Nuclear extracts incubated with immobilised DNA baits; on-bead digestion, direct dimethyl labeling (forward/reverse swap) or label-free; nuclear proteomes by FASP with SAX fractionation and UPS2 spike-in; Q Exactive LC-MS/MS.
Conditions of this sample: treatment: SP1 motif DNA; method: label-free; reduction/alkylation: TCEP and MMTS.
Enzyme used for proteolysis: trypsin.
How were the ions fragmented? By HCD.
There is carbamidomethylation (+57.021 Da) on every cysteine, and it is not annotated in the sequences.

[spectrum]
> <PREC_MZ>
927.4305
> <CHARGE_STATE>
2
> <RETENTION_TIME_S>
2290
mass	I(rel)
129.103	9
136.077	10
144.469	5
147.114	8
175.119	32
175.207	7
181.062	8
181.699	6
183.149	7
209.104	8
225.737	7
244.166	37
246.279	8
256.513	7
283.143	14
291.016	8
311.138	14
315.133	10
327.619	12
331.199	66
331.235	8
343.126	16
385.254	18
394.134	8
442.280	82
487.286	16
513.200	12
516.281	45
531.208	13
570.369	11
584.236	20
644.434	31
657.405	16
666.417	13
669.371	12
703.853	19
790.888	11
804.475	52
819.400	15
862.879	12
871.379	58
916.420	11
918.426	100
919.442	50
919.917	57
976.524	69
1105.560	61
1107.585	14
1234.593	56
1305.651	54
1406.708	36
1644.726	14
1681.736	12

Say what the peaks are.
175.119 (y_1 +R) | 385.254 (y_3 +PI) | 442.280 (y_4 +G) | 570.369 (y_5 +K) | 657.405 (y_6 +S) | 804.475 (y_7 +F) | 976.524 (y_9 +GD) | 1105.560 (y_10 +E) | 1234.593 (y_11 +E) | 1305.651 (y_12 +A) | 1406.708 (y_13 +T) | 703.853 (y_13 2+) | 790.888 (y_15 2+ +SS) | 819.400 (y_16 2+ +G) | 343.126 (b_4-H2O) | 531.208 (b_6-H2O) | 918.426 (prec-H2O 2+)

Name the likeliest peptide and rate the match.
{"ESGSSTAEEGDFSKGPIR": "99%"}

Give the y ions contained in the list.
y1, y3, y4, y5, y6, y7, y9, y10, y11, y12, y13, y15 and y16.

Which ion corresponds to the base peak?
The peak at m/z 918.426 is prec-H2O 2+: the whole peptide after loss of water.